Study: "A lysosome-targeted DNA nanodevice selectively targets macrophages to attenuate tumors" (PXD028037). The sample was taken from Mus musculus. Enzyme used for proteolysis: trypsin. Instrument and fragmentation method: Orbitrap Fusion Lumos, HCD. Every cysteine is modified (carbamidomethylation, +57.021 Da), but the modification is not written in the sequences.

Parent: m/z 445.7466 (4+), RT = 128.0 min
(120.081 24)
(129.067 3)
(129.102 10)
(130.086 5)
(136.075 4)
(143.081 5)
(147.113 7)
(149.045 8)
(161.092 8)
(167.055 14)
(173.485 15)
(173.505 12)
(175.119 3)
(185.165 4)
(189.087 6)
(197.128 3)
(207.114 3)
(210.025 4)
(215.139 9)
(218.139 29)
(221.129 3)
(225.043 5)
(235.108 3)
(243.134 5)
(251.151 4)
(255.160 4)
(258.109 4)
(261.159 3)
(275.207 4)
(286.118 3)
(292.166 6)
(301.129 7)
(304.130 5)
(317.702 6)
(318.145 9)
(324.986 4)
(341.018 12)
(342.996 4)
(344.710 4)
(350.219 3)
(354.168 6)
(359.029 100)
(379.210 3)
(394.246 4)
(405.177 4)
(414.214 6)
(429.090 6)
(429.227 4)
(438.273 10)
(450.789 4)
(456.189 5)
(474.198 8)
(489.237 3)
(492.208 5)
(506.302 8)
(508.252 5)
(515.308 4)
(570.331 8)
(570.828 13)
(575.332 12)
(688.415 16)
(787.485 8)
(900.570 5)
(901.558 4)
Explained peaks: y1 +K at 147.113, y2 +K at 275.207, y3 +Y at 438.273, y4 +H at 575.332, y5 +L at 688.415, y5^2+ at 344.710, y6 +V at 787.485, y6^2+ at 394.246, y7 +L at 900.570, y7^2+ at 450.789, y8^2+ +E at 515.308, b2 +ST at 189.087, y1-H2O at 129.102, y1-NH3 at 130.086, y8-H2O^2+ at 506.302, y9-H2O^2+ at 570.331, y9-NH3^2+ at 570.828, b3-H2O at 318.145, b4-H2O at 405.177, b5-H2O at 492.208, a2 at 161.092, internal VLH at 350.219, internal LHY at 414.214, internal HYK at 429.227, immonium F at 120.081, immonium Y at 136.075
Peptide matches:
1. STFSSLQELVLHYKK: very high
Molecular formula: C82H130N20O24; Mass error: +0.3 ppm; Backbone bonds with an ion: 9 of 14; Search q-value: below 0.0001; Source protein: Tyrosine-protein kinase HCK (Hck, P08103); Location: 212-226; Organism: Mus musculus; Precursor neutral mass: 1778.957 Da; Stretches of unproven order: S1-T2, F3-Q7